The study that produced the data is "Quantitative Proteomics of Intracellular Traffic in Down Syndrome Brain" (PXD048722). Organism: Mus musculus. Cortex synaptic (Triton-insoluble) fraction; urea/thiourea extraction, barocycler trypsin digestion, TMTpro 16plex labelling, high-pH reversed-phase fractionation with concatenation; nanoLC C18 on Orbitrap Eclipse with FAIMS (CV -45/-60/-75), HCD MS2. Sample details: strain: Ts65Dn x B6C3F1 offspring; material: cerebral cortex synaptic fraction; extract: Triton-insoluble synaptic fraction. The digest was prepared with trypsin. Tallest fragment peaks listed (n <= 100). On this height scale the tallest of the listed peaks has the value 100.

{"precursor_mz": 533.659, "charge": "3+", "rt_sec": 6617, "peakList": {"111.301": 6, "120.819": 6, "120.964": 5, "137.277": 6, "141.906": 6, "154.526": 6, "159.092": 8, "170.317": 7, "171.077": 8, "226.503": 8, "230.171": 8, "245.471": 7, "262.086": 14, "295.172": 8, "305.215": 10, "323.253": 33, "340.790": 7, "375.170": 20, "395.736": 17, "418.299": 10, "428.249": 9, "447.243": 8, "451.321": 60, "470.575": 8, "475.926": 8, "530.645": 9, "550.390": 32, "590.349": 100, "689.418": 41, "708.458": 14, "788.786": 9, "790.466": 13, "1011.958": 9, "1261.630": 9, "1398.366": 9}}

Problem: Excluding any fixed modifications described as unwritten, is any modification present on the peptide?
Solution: Yes, it is modified: a TMTpro tag on the N-terminus and a TMTpro tag on K10.

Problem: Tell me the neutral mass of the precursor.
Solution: 1597.955 Da. Working: subtract the proton mass 1.00728 from the m/z, then multiply by 3.

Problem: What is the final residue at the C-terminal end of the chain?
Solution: It is lysine (K).

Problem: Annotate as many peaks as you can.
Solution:
305.215  intact tag
418.299  b1
451.321  y1
550.390  y2
590.349  b3
689.418  b4
708.458  y4
790.466  b5

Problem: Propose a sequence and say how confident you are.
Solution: [TMTpro]-IGDVTTSAVK[TMTpro] (0.99)

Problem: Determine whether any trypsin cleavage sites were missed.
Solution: None present.